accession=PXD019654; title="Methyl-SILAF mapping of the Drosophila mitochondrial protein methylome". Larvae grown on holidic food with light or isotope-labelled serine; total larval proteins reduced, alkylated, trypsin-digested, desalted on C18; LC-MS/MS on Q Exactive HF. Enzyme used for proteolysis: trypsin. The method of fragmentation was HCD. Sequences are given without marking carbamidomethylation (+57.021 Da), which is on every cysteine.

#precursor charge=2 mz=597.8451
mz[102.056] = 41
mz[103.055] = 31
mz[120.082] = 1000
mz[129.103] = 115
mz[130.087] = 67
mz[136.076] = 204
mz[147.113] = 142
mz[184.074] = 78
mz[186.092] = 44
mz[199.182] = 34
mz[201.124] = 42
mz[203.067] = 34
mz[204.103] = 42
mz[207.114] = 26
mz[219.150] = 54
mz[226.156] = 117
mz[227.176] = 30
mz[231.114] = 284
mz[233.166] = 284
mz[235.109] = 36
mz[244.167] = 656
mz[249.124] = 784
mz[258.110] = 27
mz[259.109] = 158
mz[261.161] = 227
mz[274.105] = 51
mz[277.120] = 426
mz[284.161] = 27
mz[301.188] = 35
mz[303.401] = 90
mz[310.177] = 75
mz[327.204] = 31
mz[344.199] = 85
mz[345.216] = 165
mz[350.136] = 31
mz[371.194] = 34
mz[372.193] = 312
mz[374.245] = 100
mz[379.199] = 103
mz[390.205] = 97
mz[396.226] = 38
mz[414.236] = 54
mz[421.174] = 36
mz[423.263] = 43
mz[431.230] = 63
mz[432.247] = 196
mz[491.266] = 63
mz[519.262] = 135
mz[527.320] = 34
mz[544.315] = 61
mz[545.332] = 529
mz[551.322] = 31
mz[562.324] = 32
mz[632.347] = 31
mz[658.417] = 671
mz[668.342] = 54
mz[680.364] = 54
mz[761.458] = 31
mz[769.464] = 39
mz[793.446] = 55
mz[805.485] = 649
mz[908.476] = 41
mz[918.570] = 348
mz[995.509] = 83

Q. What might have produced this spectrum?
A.
* EFLFLLSTPK - firm, 99%

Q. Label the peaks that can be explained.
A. 102.056 = a1+; 120.082 = Imm-F; 129.103 = y1-H2O+; 130.087 = y1-NH3+; 147.113 = y1+; 199.182 = int LL-CO; 201.124 = int LS; 226.156 = y2-H2O+; 227.176 = int LL; 233.166 = int FL-CO; 244.167 = y2+; 249.124 = a2+; 259.109 = b2-H2O+; 261.161 = int FL; 277.120 = b2+; 327.204 = y3-H2O+; 345.216 = y3+; 372.193 = b3-H2O+; 374.245 = int LFL; 390.205 = b3+; 414.236 = y4-H2O+; 432.247 = y4+; 519.262 = b4-H2O+; 527.320 = y5-H2O+; 545.332 = y5+; 632.347 = b5-H2O+; 658.417 = y6+; 805.485 = y7+; 918.570 = y8+
Further peaks fit a co-eluting peptide: VFSDAYLSDLEQLYK/3 at m/z 597.64, with 310.177 = y2+; 423.263 = y3+; 551.322 = y4+; 680.364 = y5+; 793.446 = y6+; 908.476 = y7+; 995.509 = y8+